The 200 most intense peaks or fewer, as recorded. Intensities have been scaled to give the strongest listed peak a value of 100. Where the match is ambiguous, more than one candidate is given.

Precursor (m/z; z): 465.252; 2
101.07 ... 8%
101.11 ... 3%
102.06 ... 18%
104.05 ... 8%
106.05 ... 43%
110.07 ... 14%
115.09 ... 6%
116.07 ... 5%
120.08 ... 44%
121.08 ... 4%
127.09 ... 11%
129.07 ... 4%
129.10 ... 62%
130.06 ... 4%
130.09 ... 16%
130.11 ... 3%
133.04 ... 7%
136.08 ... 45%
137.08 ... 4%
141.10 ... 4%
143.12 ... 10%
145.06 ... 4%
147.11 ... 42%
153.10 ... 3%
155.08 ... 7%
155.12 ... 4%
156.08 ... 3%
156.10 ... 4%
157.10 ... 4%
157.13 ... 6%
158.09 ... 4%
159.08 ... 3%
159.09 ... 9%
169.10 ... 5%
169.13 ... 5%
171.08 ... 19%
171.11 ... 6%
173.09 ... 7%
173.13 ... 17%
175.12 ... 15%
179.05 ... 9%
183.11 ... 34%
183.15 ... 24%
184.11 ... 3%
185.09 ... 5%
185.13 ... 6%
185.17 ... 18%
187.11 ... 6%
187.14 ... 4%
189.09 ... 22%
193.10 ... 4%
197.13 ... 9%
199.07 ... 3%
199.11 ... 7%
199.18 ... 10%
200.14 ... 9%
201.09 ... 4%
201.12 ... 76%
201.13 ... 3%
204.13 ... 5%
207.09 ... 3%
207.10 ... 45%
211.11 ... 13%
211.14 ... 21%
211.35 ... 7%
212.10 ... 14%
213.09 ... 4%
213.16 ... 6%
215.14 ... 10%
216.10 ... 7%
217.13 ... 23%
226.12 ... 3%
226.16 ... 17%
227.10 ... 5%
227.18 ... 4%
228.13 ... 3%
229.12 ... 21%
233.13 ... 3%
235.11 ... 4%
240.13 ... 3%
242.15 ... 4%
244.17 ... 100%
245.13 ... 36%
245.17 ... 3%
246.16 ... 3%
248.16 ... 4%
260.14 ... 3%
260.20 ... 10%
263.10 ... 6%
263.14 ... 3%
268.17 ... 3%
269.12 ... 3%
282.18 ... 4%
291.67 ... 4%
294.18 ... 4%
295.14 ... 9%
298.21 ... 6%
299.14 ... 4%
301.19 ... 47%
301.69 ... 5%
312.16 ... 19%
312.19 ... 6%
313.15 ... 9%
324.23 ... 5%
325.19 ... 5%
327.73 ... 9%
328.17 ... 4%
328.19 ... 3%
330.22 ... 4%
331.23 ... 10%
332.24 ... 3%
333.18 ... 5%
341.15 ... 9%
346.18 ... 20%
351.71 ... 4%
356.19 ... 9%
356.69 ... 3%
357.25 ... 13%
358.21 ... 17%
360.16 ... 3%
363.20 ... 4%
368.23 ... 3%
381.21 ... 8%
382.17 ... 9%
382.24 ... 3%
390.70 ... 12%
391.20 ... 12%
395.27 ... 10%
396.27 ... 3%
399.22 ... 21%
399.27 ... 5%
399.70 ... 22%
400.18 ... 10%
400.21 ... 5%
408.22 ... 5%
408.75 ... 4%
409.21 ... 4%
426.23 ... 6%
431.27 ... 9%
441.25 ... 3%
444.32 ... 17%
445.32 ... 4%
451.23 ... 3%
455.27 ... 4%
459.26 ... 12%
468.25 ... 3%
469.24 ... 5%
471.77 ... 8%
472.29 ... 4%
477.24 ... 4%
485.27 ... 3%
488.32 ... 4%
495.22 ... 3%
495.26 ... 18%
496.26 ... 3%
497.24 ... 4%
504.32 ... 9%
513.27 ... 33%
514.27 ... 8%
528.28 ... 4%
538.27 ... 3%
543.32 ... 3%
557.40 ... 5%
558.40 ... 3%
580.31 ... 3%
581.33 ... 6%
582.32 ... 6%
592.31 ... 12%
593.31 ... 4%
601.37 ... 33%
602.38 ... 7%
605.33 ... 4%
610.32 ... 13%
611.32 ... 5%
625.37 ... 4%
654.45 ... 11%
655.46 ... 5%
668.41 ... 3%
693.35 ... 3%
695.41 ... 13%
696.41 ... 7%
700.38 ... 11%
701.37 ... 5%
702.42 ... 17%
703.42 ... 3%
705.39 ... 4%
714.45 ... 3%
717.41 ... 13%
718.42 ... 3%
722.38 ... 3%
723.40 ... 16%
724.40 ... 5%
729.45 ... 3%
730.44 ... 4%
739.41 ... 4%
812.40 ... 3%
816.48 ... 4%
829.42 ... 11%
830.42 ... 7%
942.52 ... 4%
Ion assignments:
  106.05 y1
  207.10 y2
  211.14 b2
  325.19 b3
  426.23 b4
  513.27 b5
  610.32 b6
  723.40 b7
  189.09 y2-H2O
  399.22 y4-H2O
  408.22 b4-H2O
  409.21 b4-NH3
  495.26 b5-H2O
  592.31 b6-H2O
  705.39 b7-H2O
  183.15 a2
  485.27 a5
  582.32 a6
  695.41 a7
  496.26 b5-H2O M+1
  514.27 b5 M+1
  593.31 b6-H2O M+1
  611.32 b6 M+1
  696.41 a7 M+1
  724.40 b7 M+1
First choice: LPNTSPLTS, 99%
Formula: C40H68N10O15
Cleavages seen: 7 of 8
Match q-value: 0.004
Residues whose order the peaks leave open: L1-P2

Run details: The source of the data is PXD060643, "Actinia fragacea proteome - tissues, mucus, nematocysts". Sample species: Actinia fragacea. Experimental condition: extract: SDT buffer protein extract, trypsin digest. Cleaved with trypsin. Acquisition details: instrument Q Exactive HF, fragmentation HCD.